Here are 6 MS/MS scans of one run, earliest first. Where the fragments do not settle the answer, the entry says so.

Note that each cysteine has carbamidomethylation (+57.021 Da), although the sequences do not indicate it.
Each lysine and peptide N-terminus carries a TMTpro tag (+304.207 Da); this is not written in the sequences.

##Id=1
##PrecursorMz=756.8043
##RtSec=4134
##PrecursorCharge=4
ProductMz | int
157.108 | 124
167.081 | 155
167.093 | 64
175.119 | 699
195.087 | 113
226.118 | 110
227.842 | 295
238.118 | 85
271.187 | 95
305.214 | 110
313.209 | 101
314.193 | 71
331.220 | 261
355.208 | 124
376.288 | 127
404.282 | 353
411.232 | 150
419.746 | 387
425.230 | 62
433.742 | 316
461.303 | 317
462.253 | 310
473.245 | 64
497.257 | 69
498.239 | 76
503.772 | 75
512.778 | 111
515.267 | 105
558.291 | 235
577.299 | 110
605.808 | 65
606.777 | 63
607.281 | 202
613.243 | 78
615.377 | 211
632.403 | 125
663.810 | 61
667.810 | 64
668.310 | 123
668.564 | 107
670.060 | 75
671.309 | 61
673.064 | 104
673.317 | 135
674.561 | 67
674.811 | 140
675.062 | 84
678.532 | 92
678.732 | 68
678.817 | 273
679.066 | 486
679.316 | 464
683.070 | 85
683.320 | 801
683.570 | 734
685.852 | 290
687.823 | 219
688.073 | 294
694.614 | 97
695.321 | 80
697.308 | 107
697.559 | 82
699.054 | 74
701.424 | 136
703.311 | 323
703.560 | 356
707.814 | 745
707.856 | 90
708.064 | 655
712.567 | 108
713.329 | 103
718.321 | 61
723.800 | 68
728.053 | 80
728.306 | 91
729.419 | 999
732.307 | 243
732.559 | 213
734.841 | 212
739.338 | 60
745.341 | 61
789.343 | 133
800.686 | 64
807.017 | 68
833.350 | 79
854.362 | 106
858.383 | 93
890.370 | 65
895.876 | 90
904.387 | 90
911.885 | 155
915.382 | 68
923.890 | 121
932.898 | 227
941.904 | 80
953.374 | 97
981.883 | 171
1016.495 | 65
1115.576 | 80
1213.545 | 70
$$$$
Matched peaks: y1-H2O (157.108); y1 (175.119); whole tag (305.214); y2-H2O (313.209); y2-NH3 (314.193); y2 (331.220); a1 (376.288); b1 (404.282); b6-NH3^2 (425.230); b6^2 (433.742); b2 (461.303); b7^2 (462.253); b8-H2O^2 (503.772); b8^2 (512.778); y4-H3PO4 (515.267); b9^2 (577.299); b10^2 (605.808); y4 (613.243); b4 (615.377); a5 (701.424); b5 (729.419); p-H3PO4^4 (732.307); p-H3PO4^4+i (732.559)
Likeliest peptide: VGPGNHGTEGSGGERHS[+79.9663]DT[+79.9663]DS[+79.9663]DRR
How sure: 0.45
Could also be: VGPGNHGTEGS[+79.9663]GGERHSDT[+79.9663]DS[+79.9663]DRR (0.20); VGPGNHGTEGS[+79.9663]GGERHS[+79.9663]DTDS[+79.9663]DRR (0.20)
The doubt is over which residue is modified.

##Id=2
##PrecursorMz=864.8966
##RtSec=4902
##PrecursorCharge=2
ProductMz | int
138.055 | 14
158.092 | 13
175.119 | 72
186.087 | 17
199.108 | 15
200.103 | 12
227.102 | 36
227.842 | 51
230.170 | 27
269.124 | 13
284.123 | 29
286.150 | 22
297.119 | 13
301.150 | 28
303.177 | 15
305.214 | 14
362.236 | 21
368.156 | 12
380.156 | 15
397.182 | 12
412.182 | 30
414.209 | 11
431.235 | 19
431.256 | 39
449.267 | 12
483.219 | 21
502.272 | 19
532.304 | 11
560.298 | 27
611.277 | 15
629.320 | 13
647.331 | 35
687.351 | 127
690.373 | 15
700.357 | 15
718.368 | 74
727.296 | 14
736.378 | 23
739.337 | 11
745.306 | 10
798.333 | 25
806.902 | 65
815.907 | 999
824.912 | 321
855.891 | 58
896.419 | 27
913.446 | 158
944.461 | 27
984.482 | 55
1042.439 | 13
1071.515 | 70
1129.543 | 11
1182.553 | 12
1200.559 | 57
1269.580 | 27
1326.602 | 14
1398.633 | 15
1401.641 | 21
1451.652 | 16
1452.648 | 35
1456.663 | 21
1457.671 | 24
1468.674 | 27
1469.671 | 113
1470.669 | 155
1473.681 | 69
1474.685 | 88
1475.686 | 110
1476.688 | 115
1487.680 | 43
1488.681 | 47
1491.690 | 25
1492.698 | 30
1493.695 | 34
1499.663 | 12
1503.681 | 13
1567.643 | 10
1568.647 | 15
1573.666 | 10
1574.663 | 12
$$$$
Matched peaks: y1-NH3 (158.092); y1 (175.119); int GQ (186.087); int PE-CO (199.108); int QA (200.103); int PE (227.102); int PEG (284.123); y2-NH3 (286.150); y2 (303.177); whole tag (305.214); b1 (362.236); int PEGQ (412.182); y3-NH3 (414.209); y3 (431.235); b2-H3PO4 (431.256); int PEGQA (483.219); y4 (502.272); b3-H3PO4 (560.298); int PEGQAQ (611.277); b4-H3PO4 (647.331); y6 (687.351); b5-H3PO4 (718.368); b4-H2O (727.296); b4 (745.306); b5-H2O (798.333); p-H3PO4^2 (815.907); p-H2O^2 (855.891); y8-NH3 (896.419); y8 (913.446); b7-H3PO4 (944.461); y9 (984.482); b7 (1042.439); y10 (1071.515); b9-H3PO4 (1129.543); y11-H2O (1182.553); y11 (1200.559); y12-H3PO4 (1269.580)
Likeliest peptide: GS[+79.9663]ESAPEGQAQQR
How sure: 0.99

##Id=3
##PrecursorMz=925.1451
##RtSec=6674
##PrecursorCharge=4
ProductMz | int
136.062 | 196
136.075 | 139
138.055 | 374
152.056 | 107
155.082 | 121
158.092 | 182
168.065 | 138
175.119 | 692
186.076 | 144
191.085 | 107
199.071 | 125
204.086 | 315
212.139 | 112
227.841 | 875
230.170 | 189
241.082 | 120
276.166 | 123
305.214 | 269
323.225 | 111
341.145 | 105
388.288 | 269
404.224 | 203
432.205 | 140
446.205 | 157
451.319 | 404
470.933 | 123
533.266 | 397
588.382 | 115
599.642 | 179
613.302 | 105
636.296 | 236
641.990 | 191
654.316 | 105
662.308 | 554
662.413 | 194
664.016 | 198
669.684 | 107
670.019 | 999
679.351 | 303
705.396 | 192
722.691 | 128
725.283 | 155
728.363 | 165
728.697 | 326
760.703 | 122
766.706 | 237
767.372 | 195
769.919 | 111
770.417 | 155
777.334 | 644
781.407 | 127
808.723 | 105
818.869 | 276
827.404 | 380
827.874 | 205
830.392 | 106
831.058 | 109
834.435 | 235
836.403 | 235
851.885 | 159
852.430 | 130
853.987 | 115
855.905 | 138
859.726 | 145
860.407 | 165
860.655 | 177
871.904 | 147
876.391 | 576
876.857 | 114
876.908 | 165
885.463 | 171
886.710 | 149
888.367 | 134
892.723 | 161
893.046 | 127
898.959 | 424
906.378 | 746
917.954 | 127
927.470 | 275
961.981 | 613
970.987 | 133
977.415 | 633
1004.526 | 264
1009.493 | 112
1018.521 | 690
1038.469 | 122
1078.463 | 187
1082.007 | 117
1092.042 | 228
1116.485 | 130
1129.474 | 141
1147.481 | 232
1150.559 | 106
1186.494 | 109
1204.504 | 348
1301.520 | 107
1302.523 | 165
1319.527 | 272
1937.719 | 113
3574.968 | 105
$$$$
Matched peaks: y1-NH3 (158.092); y1 (175.119); y2 (276.166); whole tag (305.214); y3 (404.224); y4 (533.266); b9^3 (599.642); y5 (662.308); b6^2 (705.396); b7^2 (769.919); b7^2+i (770.417); y6 (777.334); b8^2 (834.435); y7-H2O (888.367); b9^2 (898.959); y7 (906.378); b10^2 (927.470); b11-H3PO4^2 (961.981); y8 (977.415); b12-H3PO4^2 (1018.521); y9 (1078.463); b13-H3PO4^2 (1092.042); y10-H3PO4 (1147.481); y11-H3PO4 (1204.504); y12-H3PO4 (1319.527)
Likeliest peptide: KREEEEEEEGS[+79.9663]IM[+15.9949]N[+0.9840]GS[+79.9663]TAEDEEQTR
How sure: 0.90

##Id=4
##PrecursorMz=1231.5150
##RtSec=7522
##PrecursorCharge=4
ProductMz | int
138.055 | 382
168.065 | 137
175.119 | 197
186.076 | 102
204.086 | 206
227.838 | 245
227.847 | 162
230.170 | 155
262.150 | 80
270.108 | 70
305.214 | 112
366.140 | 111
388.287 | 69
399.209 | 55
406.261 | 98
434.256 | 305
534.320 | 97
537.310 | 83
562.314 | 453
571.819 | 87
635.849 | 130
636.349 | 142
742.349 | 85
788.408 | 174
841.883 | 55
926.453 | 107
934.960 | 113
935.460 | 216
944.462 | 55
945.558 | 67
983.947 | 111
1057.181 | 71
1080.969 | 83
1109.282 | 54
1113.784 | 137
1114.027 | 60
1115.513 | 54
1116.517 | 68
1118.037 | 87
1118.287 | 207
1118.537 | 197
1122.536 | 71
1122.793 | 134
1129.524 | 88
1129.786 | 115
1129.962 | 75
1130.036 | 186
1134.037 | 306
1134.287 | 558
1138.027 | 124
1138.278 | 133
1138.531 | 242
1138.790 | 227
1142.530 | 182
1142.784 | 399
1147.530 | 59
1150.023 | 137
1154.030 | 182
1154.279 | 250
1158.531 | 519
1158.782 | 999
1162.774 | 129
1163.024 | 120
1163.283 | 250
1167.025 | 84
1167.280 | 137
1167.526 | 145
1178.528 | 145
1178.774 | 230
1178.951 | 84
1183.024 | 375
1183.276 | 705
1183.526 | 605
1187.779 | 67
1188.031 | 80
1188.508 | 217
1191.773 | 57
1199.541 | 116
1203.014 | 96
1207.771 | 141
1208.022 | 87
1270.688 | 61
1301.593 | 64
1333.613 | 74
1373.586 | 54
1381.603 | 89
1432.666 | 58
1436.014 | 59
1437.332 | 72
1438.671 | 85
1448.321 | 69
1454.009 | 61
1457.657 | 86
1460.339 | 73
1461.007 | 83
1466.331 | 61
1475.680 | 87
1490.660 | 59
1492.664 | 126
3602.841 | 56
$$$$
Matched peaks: y1 (175.119); y2 (262.150); whole tag (305.214); y3 (399.209); a1 (406.261); b1 (434.256); a2 (534.320); y6^2 (537.310); b2 (562.314); y7-H3PO4^2 (571.819); y8-H3PO4^2 (635.849); y8-H3PO4^2+i (636.349); y9^2 (742.349); b4 (788.408); y5 (945.558); y14-H3PO4^2 (983.947); b7-CH4SO (1115.513); b7-CH4SO+i (1116.517); b14-H3PO4^2 (1138.027); b14-H3PO4^2+i (1138.531); y8-H3PO4 (1270.688)
Likeliest peptide: EQPEM[+15.9949]EDANS[+79.9663]EKS[+79.9663]INEENGEVS[+79.9663]EDQS[+79.9663]QNKHSR
How sure: 0.70

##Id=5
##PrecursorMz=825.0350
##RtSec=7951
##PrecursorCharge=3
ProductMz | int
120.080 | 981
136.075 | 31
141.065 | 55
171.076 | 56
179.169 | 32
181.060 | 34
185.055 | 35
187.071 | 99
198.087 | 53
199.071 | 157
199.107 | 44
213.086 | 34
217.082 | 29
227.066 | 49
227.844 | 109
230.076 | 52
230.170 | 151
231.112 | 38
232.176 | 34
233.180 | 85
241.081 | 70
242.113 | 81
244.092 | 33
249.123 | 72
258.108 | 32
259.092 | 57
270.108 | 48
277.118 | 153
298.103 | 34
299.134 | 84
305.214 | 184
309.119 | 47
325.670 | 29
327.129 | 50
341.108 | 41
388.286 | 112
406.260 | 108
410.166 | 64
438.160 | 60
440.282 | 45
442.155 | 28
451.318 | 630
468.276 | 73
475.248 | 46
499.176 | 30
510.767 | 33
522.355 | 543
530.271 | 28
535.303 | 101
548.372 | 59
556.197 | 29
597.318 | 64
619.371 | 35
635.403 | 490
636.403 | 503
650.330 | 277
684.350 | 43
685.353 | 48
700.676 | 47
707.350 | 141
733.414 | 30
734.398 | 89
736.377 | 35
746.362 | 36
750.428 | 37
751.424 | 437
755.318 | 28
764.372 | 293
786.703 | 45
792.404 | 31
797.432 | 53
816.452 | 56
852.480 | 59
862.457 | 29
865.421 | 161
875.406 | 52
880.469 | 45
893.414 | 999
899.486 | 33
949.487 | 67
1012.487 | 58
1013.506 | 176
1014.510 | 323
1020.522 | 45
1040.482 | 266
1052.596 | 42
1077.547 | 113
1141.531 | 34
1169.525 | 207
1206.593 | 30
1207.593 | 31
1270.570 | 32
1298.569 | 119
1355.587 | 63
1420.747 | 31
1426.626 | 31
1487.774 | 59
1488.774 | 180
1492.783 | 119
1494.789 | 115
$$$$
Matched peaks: immonium F (120.080); int GE (187.071); int N[+0.9840]N (230.076); int EE-H2O (241.081); int GGE (244.092); int EF-CO (249.123); int EGA (258.108); int EE (259.092); int EF (277.118); whole tag (305.214); b1 (406.260); y1 (451.318); y6-H3PO4^2 (475.248); y7-H3PO4^2 (510.767); y2 (522.355); b2 (535.303); y3-NH3 (619.371); y3 (636.403); b3 (650.330); b4 (707.350); y4-H2O (733.414); y4-NH3 (734.398); a5 (736.377); b5-H2O (746.362); y4 (751.424); b5 (764.372); y5-H2O (862.457); a6 (865.421); b6-H2O (875.406); y5 (880.469); b6 (893.414); y6-H3PO4 (949.487); a7 (1012.487); y7-H3PO4 (1020.522); b7 (1040.482); y8-H3PO4 (1077.547); a8 (1141.531); b8 (1169.525); y9-H3PO4 (1206.593); y9-H3PO4+i (1207.593); a9 (1270.570); b9 (1298.569); b10 (1355.587); b11 (1426.626)
Likeliest peptide: TEDGGEFEEGAS[+79.9663]EN[+0.9840]NAK
How sure: 0.90

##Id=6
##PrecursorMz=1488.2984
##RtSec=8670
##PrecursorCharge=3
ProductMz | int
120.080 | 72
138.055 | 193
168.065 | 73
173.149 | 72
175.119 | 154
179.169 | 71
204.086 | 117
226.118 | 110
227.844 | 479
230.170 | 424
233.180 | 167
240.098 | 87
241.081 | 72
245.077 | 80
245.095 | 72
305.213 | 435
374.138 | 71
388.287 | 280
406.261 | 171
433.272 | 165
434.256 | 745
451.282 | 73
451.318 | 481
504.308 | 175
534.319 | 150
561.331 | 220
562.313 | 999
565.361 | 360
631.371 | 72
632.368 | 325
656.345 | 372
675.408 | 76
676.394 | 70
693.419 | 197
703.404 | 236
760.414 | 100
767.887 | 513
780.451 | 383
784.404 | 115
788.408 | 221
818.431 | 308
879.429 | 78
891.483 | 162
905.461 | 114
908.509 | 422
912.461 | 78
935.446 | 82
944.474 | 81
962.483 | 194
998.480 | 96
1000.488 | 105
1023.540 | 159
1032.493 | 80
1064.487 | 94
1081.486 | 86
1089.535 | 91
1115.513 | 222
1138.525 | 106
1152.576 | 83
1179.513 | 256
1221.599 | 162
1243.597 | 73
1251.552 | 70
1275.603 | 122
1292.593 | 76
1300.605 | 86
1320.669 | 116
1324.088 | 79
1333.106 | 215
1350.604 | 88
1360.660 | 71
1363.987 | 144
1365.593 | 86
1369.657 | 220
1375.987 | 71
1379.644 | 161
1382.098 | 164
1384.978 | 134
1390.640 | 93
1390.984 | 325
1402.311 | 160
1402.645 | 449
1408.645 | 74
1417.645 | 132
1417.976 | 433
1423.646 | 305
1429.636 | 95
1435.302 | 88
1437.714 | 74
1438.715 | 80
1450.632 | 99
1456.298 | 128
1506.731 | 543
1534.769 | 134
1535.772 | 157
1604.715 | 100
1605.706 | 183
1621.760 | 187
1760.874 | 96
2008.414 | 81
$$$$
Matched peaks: whole tag (305.213); int PEM[+15.9949] (374.138); a1 (406.261); b1 (434.256); y1 (451.318); a2 (534.319); b2 (562.313); y2 (565.361); a3 (631.371); y3-H2O (675.408); y3-NH3 (676.394); y3 (693.419); a4 (760.414); y4 (780.451); b4 (788.408); y5-NH3 (891.483); y5 (908.509); b5 (935.446); b6-CH4SO (1000.488); y6 (1023.540); b6 (1064.487); b13-H3PO4^2 (1081.486); b7-CH4SO (1115.513); y7 (1152.576); b7 (1179.513); y8-H3PO4 (1221.599); y9-H3PO4 (1320.669); b17-H3PO4^2 (1324.088); y11-H3PO4 (1506.731); y11 (1604.715); y11+i (1605.706)
Likeliest peptide: EQPEM[+15.9949]EDANS[+79.9663]EKS[+79.9663]INEENGEVS[+79.9663]EDQSQNK
How sure: 0.90

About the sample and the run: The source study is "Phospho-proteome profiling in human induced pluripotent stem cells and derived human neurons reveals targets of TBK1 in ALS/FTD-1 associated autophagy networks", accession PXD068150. The origin of the sample is Homo sapiens. Sample details: method: TMTpro 18-plex, Orbitrap HCD MS2. Proteins were proteolysed with trypsin. MS2 fragmentation method: HCD.